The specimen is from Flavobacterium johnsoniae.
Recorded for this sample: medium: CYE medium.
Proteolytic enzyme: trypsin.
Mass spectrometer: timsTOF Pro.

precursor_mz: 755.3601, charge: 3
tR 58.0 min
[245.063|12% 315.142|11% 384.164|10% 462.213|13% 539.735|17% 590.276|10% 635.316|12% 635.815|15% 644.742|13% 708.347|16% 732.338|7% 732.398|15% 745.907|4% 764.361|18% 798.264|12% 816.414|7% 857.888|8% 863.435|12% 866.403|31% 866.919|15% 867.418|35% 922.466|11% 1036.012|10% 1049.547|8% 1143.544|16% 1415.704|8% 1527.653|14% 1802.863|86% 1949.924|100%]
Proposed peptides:
  GAWFATSQFGYQQTKTADEK (prob. 90%)
Mass error: +1.7 ppm
Share of listed intensity explained: 50%
Protein: Outer membrane protein beta-barrel domain-containing protein (SAMN05444388_104137, A0A1M5MDL2)
Species: Flavobacterium johnsoniae
Observed mass: 2263.058 Da
Ion assignments: 1415.70 = y12, 708.35 = y12++, 866.40 = y15++, 1949.92 = y17, 315.14 = b3, 462.21 = b4, 1802.86 = b16, 857.89 = y15-NH3++